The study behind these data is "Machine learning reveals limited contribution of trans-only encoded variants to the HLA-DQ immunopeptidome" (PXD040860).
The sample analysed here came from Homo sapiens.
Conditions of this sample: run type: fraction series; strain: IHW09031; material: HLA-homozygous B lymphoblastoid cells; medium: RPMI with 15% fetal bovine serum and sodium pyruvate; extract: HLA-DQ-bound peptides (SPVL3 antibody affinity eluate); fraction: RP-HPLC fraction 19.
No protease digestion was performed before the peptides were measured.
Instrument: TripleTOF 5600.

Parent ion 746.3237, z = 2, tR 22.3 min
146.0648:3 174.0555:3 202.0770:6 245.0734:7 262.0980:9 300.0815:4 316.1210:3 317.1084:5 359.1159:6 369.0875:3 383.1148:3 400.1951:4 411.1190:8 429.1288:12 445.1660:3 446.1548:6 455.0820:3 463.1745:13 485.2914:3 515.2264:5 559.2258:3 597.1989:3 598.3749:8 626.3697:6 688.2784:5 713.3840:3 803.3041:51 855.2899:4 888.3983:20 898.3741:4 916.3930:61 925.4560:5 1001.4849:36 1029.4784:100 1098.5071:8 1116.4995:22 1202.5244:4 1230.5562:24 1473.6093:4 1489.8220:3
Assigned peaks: b3-NH3 300.08; b3 317.11; b4 445.17; y3 463.17; b6 688.28; b7 803.30; a8 888.40; b8-H2O 898.37; b8 916.39; a9 1001.48; b9 1029.48
Sequence: DSNQENDLLWEE
Match probability: 0.90
Precursor mass error: +11.2 ppm; Cleavages seen: 6 of 11; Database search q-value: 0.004; Protein: Protein downstream neighbor of Son (DONSON, Q9NYP3); Taxon: Homo sapiens; Measured neutral mass: 1490.633 Da